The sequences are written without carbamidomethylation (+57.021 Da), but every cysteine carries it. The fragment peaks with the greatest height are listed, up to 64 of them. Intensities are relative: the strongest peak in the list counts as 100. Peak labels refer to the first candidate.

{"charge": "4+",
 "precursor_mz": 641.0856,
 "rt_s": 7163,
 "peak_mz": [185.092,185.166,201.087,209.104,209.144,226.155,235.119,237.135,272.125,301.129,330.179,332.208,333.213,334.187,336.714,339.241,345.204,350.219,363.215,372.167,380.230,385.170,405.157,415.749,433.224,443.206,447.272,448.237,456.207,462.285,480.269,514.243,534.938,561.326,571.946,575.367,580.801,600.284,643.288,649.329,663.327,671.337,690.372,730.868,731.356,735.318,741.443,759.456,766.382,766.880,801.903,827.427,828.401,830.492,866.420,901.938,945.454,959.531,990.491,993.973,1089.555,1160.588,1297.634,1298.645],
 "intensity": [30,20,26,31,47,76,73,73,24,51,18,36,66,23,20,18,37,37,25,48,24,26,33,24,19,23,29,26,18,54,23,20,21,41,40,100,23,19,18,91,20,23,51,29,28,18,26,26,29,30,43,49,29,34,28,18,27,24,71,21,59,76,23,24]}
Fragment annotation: y(3)+ +SVK at 333.213, y(4)+ +D at 448.237, y(5)+ +L at 561.326, y(6)+ +E at 690.372, y(7)+ +H at 827.427, y(8)+ +Y at 990.491, y(9)+ +V at 1089.555, y(10)+ +A at 1160.588, y(10)++ at 580.801, y(11)++ +H at 649.329, y(11)+++ at 433.224, y(12)++ +Y at 730.868, y(13)++ +A at 766.382, y(14)++ +A at 801.903, y(14)+++ at 534.938, y(15)++ +E at 866.420, y(16)++ +A at 901.938, y(17)++ +S at 945.454, y(18)++ +P at 993.973, b(2)+ +KP at 226.155, b(3)+ +H at 363.215, b(4)+ +V at 462.285, b(5)+ +L at 575.367, b(6)++ +P at 336.714, b(7)+ +S at 759.456, b(7)++ at 380.230, b(8)+ +A at 830.492, b(8)++ at 415.749, b(9)+ +E at 959.531, b(9)++ at 480.269, b(3)-H2O+ at 345.204, b(7)-H2O+ at 741.443, internal-PS at 185.092, internal-AE at 201.087, internal-HA at 209.104, internal-PH at 235.119, internal-HV at 237.135, internal-AEA at 272.125, internal-YH at 301.129, internal-PHV at 334.187, internal-HVL at 350.219, internal-AYH at 372.167, internal-PSAE at 385.170, internal-AAYH at 443.206, internal-PHVL at 447.272, internal-PSAEA at 456.207, y(13)++ M+1 at 766.880
Ranking: {"KPHVLPSAEAAYHAVYHELDSVK": 0.99}
PTMs: none
Chemical formula: C117H177N31O34
Precursor mass error: +2.3 ppm
Backbone bonds with an ion: 19 of 22
Protein match: DUF1176 domain-containing protein (CELE_K08C9.2, Q9XUT6)
Organism: Caenorhabditis elegans
Neutral mass: 2560.313 Da
Order not shown by the fragments: K1-P2, S21-K23

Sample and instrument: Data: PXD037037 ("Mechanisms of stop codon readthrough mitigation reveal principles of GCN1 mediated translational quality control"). The study covers Caenorhabditis elegans and Homo sapiens. For digestion, trypsin was used. Tandem mass spectra were obtained on Q Exactive HF by means of HCD fragmentation.